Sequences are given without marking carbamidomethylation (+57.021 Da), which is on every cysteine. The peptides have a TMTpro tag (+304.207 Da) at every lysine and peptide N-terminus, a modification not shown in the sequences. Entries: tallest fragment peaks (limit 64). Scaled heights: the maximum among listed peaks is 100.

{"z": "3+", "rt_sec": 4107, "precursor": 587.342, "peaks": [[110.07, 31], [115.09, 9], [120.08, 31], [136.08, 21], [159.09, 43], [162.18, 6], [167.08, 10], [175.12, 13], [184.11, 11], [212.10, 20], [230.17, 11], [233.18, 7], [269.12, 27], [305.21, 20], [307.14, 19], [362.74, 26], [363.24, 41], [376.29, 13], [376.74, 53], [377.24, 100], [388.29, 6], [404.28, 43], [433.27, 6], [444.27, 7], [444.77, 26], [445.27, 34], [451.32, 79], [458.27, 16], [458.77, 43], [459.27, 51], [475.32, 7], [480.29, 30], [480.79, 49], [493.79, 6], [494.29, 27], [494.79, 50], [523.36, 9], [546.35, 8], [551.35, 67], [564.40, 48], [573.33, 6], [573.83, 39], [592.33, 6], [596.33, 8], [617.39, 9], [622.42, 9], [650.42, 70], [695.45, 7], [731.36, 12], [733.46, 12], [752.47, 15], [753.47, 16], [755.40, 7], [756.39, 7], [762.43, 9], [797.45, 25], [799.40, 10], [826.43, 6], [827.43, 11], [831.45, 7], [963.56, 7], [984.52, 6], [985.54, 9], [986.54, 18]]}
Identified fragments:
- y1, 451.32
- y2, 564.40
- y3, 695.45
- y4, 752.47
- y4^2, 376.74
- y6, 963.56
- b1, 404.28
- b2, 551.35
- b3, 650.42
- b4, 797.45
- b4-CH4SO, 733.46
- a1, 376.29
- a2, 523.36
- a3, 622.42
- internal PNG, 269.12
- Imm-F, 120.08
- tag ion, 305.21
Possible peptides:
#1 VFVM[Oxidation]PNGMLK, probability 0.99
Modified residues: oxidation on M4
Formula: C68[13C]14H136N14[15N]4O19S2
Calculated monoisotopic mass: 1759.0022 Da
Intensity explained: 37%
From protein: Proteasome activator complex subunit 3 (PSME3, P61289)
Position in protein: 101-110
Species: Homo sapiens
Precursor neutral mass: 1759.004 Da
Order not fixed by the main ion series: P5-N6

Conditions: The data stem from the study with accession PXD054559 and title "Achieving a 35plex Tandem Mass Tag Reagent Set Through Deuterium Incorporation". Sample organism: Homo sapiens. The sample: material: cells. Enzymatic digestion was performed using trypsin. Ion dissociation was performed by HCD.